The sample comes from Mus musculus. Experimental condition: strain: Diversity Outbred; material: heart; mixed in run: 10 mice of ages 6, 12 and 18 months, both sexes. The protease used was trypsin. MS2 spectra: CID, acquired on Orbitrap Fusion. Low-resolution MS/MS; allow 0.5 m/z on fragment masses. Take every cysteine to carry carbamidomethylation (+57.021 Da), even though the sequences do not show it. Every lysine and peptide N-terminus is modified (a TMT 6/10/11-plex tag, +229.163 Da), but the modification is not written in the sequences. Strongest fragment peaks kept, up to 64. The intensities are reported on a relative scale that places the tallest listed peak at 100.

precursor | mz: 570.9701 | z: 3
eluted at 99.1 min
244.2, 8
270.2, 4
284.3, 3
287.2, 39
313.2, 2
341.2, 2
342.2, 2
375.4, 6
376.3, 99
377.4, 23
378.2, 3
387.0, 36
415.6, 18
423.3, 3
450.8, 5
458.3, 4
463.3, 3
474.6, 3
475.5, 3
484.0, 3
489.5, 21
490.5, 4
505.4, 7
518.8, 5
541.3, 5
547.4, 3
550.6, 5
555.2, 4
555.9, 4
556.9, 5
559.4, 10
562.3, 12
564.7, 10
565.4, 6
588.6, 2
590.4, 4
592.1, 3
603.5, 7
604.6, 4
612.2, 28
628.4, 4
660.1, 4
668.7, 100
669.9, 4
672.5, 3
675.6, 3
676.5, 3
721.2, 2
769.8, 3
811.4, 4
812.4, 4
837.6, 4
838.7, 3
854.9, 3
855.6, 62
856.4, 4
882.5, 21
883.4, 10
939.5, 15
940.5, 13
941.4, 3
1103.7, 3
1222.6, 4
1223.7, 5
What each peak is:
* 376.3 = y1
* 377.4 = y1 isotope
* 450.8 = y5 2+
* 489.5 = y2
* 490.5 = y2 isotope
* 612.2 = b8 2+ or y8 2+
* 668.7 = b9 2+
* 811.4 = b5
* 882.5 = y5-H2O
* 883.4 = y5-H2O isotope
* 1222.6 = b8
* 1223.7 = y8
Sequence: EEPPEM[Oxidation]ELLK + a sodium ion in place of a proton (+21.982 Da) (site open) (highly likely)
From protein: Trafficking protein particle complex 8 (Trappc8, A0A286YCX6); Location: 1281-1290; Species: Mus musculus; Precursor neutral mass: 1709.888 Da